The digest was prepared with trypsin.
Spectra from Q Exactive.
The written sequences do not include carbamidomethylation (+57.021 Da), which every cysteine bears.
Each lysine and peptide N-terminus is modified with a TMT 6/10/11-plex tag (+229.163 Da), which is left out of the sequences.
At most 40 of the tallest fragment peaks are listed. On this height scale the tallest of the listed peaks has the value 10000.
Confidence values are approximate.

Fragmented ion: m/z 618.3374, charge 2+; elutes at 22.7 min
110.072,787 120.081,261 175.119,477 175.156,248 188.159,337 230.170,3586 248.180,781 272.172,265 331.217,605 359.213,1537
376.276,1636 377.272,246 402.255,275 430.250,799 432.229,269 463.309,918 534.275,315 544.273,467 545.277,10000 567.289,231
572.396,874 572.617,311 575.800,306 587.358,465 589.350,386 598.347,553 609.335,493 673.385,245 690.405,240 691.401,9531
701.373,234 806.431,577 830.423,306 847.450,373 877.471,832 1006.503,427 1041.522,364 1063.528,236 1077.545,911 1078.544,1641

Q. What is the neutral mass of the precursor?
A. Evaluating 2 × (m/z − 1.00728) gives 1234.660 Da.

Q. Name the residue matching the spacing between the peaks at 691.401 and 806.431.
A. Observed 115.030, residue mass 115.027, matched to aspartate (D).

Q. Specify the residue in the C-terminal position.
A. Lysine (K)

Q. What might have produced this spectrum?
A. {"EADPMSK": 0.98}

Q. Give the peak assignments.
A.
230.170	whole tag
331.217	a1
359.213	b1
376.276	y1
402.255	a2
430.250	b2
463.309	y2
545.277	b3
609.335	parent-H2O²⁺
673.385	y4-H2O
691.401	y4
806.431	y5
877.471	y6

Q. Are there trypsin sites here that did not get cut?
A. None were missed.

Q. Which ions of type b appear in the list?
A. b1, b2 and b3.

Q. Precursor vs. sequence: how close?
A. -2.5 ppm, based on a calculated m/z of 618.3389.

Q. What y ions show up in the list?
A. y1, y2, y4, y5 and y6.